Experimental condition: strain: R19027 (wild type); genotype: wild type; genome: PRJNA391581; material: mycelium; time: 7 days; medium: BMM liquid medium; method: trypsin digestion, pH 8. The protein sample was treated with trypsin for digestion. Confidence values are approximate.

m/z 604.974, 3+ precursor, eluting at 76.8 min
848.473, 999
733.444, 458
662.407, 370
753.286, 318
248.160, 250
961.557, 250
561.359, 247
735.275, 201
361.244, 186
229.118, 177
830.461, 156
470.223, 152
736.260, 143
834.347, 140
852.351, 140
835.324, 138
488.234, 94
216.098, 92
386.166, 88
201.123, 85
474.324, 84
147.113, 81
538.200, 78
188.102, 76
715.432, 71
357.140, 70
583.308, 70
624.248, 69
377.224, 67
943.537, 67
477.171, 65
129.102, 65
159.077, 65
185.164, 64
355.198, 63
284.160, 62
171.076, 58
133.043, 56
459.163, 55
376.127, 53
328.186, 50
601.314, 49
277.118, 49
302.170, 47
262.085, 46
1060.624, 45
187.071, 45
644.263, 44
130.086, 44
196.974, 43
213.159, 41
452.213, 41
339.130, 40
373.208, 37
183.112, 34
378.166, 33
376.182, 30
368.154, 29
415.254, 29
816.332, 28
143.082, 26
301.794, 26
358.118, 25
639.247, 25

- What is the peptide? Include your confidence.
  NTC(cam)TFEVLDATSLITK
Confidence in the match: 99%

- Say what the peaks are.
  {"y(1)+": 147.113, "y(2)+": 248.160, "y(3)+": 361.244, "y(4)+": 474.324, "y(5)+": 561.359, "y(6)+": 662.407, "y(7)+": 733.444, "y(8)+": 848.473, "y(9)+": 961.557, "y(10)+": 1060.624, "b(2)+": 216.098, "b(3)+": 376.127, "b(4)+": 477.171, "b(5)+": 624.248, "b(6)+": 753.286, "b(7)+": 852.351, "y(1)-H2O+": 129.102, "y(1)-NH3+": 130.086, "y(7)-H2O+": 715.432, "y(8)-H2O+": 830.461, "y(9)-H2O+": 943.537, "b(3)-H2O+": 358.118, "b(4)-H2O+": 459.163, "b(6)-H2O+": 735.275, "b(6)-NH3+": 736.260, "b(7)-H2O+": 834.347, "b(7)-NH3+": 835.324, "a(2)+": 188.102, "internal DA-CO": 159.077, "internal SL-H2O": 183.112, "internal VL-CO": 185.164, "internal DA": 187.071, "internal SL": 201.123, "internal VL": 213.159, "internal EV": 229.118, "internal TC(cam)": 262.085, "internal FE": 277.118, "internal TSL-H2O": 284.160, "internal TSL": 302.170, "internal VLD": 328.186, "internal ATSL": 373.208, "internal TFE": 378.166, "internal TSLI": 415.254, "imm. C(cam)": 133.043}